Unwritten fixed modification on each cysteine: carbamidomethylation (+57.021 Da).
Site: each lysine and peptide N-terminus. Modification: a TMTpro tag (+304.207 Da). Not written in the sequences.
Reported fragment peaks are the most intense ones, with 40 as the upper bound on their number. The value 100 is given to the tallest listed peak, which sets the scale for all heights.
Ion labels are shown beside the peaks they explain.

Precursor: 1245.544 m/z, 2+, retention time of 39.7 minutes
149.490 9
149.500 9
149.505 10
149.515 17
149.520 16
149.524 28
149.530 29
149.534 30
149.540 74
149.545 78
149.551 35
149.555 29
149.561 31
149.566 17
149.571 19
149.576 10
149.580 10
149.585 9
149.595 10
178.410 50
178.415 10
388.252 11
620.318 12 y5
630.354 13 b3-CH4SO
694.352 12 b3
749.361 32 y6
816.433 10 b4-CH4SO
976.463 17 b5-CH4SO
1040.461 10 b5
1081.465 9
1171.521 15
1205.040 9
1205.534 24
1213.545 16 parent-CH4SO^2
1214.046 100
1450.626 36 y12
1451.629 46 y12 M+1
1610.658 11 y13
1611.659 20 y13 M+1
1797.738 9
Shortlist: {"M(ox)QNWCPSWSEDETLCAR": "high, 90%"}
PTMs: oxidation on M1
Chemical formula: C98[13C]7H157N27[15N]2O35S3
Matched intensity: 25%
Bonds covered: 5 of 16
Organism: Homo sapiens
Measured neutral mass: 2489.073 Da
Order not shown by the fragments: M1-N3, P6-D11, T13-R17

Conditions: The sample under study is from Homo sapiens. The sample: strain: HCT116; material: cell lysate; extract: soluble fraction after 48-58 °C heat gradient; multiplexed treatments: water control, O-acetyl-ADP-ribose, ADP-ribose, nicotinamide, NAD, AMP (1 mM each). Proteins were proteolysed with trypsin. The fragmentation method was HCD, and the measurements were made on Orbitrap Fusion Lumos.